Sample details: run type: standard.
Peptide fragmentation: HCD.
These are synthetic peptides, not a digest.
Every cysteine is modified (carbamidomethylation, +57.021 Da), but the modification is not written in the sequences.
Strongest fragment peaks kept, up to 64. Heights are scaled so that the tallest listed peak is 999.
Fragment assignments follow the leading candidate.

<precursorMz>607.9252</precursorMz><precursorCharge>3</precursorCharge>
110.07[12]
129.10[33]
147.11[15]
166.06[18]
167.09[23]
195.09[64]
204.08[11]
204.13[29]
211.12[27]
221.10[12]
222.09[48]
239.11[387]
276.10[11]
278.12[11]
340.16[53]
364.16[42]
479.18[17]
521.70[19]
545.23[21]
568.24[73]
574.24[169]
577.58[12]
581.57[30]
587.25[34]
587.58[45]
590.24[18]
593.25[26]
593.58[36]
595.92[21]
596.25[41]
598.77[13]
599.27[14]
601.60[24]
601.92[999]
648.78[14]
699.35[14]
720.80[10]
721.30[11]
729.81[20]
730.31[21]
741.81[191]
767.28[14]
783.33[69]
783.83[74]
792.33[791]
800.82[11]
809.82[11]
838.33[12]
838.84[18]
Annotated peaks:
110.07: H immonium
129.10: y1-H2O
147.11: y1
204.13: y2
211.12: a2
221.10: b2-H2O
239.11: b2
340.16: b3
364.16: y3
574.24: y14+++
601.92: precursor-H2O+++
648.78: y10++
720.80: b12-H2O++
721.30: b12-H2O++ M+1
729.81: b12++
730.31: b12++ M+1
741.81: y12++
767.28: y6
783.33: y13-H2O++
783.83: y13-H2O++ M+1
792.33: y13++
800.82: b13-H2O++
809.82: b13++
838.33: b14++
838.84: b14++ M+1
Leading candidate: THTGERPFECNECGK, near certain, 99%
Modifications: only the fixed ones
Molecular formula: C73H112N24O27S2
Monoisotopic mass: 1820.7570 Da
Precursor error: -1.8 ppm
Share of listed intensity explained: 83%
Backbone bonds with an ion: 8 of 14
Residues whose order the peaks leave open: G4-E5, R6-E9, C10-E12